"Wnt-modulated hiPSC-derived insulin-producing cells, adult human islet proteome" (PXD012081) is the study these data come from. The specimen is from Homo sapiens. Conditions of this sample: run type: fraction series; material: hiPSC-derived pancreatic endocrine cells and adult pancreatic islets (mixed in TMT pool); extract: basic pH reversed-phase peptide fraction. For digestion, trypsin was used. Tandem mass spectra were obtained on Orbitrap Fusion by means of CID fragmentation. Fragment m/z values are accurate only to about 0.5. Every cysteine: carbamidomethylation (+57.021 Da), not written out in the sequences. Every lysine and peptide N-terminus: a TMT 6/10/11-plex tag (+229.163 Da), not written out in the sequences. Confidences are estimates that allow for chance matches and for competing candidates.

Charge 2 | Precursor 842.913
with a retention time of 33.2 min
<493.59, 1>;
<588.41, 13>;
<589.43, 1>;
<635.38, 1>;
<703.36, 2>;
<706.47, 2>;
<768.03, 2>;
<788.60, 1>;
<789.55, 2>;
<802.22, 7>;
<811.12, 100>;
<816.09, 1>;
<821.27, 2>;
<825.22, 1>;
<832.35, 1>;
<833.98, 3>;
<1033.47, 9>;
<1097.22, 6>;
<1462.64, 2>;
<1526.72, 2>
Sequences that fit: {"SGFNAM[+15.9949]EDAQTLR": "90%"}
Calculated mass: 1683.8089 Da
Bonds covered: 2 of 12
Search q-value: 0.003
Termini: one end was not made by the enzyme
Order not shown by the fragments: S1-N4, A5-D8, A9-R13
Peak identities: {"y5": 588.41, "b4": 635.38, "b8": 1097.22, "y9-NH3": 1033.47, "parent-H2O 2+": 833.98, "y5 isotope": 589.43}